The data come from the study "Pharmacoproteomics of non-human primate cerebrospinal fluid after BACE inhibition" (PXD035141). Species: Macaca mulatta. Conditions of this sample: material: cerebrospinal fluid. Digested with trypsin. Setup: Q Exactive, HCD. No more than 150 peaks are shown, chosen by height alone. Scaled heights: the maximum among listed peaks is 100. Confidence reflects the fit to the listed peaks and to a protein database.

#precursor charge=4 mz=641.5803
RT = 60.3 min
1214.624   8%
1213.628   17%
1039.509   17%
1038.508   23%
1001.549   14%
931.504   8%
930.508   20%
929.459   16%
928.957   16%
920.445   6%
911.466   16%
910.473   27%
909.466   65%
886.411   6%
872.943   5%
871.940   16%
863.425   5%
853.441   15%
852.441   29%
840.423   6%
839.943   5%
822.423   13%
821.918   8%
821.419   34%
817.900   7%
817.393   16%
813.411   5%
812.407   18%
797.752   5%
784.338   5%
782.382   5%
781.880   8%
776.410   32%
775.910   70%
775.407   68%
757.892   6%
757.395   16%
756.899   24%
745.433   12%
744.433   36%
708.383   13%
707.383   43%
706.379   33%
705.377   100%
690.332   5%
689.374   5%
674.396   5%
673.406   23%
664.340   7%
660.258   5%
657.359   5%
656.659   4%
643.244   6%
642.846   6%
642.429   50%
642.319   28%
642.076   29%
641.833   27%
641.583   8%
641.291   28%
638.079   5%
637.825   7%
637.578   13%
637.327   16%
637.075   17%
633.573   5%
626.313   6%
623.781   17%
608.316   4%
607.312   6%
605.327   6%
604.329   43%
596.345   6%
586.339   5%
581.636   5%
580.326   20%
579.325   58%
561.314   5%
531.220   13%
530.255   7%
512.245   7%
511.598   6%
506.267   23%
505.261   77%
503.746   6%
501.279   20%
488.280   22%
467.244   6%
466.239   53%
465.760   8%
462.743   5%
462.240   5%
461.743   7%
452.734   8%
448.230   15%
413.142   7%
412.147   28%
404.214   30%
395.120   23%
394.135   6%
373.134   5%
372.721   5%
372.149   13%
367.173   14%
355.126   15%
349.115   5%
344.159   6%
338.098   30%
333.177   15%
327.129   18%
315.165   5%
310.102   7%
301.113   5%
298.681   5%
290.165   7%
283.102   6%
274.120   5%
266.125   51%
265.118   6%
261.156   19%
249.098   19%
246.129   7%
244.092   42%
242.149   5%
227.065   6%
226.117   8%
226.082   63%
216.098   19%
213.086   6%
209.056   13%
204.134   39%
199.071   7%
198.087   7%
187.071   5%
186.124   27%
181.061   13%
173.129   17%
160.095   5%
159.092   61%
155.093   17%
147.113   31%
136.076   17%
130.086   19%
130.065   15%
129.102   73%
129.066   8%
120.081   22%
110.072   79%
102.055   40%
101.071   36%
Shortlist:
* HQTVLQNTEGKNPDAWAK[+57.0215]NLNK (0.90)
Mods: carbamidomethylation on K18 | Monoisotopic mass: 2562.2939 Da | Intensity explained: 47% | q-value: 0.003 | From protein: Serotransferrin (TF, F7DHR8) | Residues: 554-575 | Protein's organism: Macaca mulatta | Observed mass: 2562.292 Da | Residues the ladder does not order: H1-Q2, G10-K11, P13-D14, N19-L20
Annotation:
- y1, 147.113
- y2, 261.156
- y4, 488.280
- y5, 673.406
- y6, 744.433
- y6++, 372.721
- y7, 930.508
- y7++, 465.760
- y8, 1001.549
- y8++, 501.279
- y10, 1213.628
- y10++, 607.312
- y11++, 664.340
- y13++, 756.899
- y15++, 871.940
- y15+++, 581.636
- y16++, 928.957
- b2, 266.125
- b3, 367.173
- b4, 466.239
- b5, 579.325
- b5++, 290.165
- b6, 707.383
- b7, 821.419
- b8++, 461.743
- b14++, 781.880
- b15++, 817.393
- b18++, 1038.508
- y1-H2O, 129.102
- y1-NH3, 130.086
- y14-H2O++, 812.407
- y15-NH3++, 863.425
- y16-NH3++, 920.445
- b2-NH3, 249.098
- b4-H2O, 448.230
- b5-H2O, 561.314
- b6-H2O, 689.374
- b8-H2O++, 452.734
- parent-H2O++++, 637.075
- parent-NH3++++, 637.327
- parent++++, 641.583
- GK internal, 186.124
- EG internal, 187.071
- NT-H2O internal, 198.087
- PD internal, 213.086
- NT internal, 216.098
- LQ internal, 242.149
- EGK internal, 315.165
- NPD internal, 327.129
- immonium Q, 101.071
- immonium E, 102.055
- immonium H, 110.072
- immonium W, 159.092
- immonium W iso1, 160.095
- b4 iso1, 467.244
- b5 iso1, 580.326
- parent-NH3++++ iso1, 637.578
- parent-NH3++++ iso2, 637.825
- parent-NH3++++ iso3, 638.079
- b6 iso1, 708.383
- y6 iso1, 745.433
- y13++ iso1, 757.395
- y13++ iso2, 757.892
- b14++ iso1, 782.382
- b15++ iso1, 817.900
- b7 iso1, 822.423
- y16++ iso1, 929.459
- y7 iso1, 931.504
- y10 iso1, 1214.624